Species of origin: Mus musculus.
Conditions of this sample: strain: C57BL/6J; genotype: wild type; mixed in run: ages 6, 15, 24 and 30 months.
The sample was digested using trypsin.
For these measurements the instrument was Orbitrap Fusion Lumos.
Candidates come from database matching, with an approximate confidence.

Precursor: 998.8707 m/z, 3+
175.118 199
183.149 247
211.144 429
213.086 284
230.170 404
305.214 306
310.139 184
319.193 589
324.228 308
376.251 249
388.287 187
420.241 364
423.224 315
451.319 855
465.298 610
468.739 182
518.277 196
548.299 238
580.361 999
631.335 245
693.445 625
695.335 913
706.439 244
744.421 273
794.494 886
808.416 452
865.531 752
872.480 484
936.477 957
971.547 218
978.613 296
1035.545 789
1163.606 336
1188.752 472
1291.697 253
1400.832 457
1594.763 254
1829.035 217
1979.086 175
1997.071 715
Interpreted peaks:
451.319  y1
580.361  y2
693.445  y3
794.494  y4
865.531  y5
978.613  y6
1188.752  y8
1400.832  y10
420.241  b1
548.299  b2
695.335  b3
808.416  b4
936.477  b5
1035.545  b6
1163.606  b7
1594.763  b11
631.335  b3-CH4SO
744.421  b4-CH4SO
872.480  b5-CH4SO
971.547  b6-CH4SO
183.149  internal PL-CO
211.144  internal PL
213.086  internal PD
310.139  internal PDP
324.228  internal PLL
423.224  internal PDPL
305.214  intact tag
ID: [+304.2071]-DQM[+15.9949]LQVQNSTEPDPLLATLEK[+304.2071]
Reliability: 99%
Modified residues: a TMTpro tag on the N-terminus, oxidation on M3 and a TMTpro tag on K21
Precursor mass error: +0.9 ppm
Matched intensity: 75%
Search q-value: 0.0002
Source protein: Serine/threonine-protein phosphatase 6 regulatory subunit 3 (Ppp6r3, Q922D4)
Stretches of unproven order: N8-E11, P12-D13, P14-L15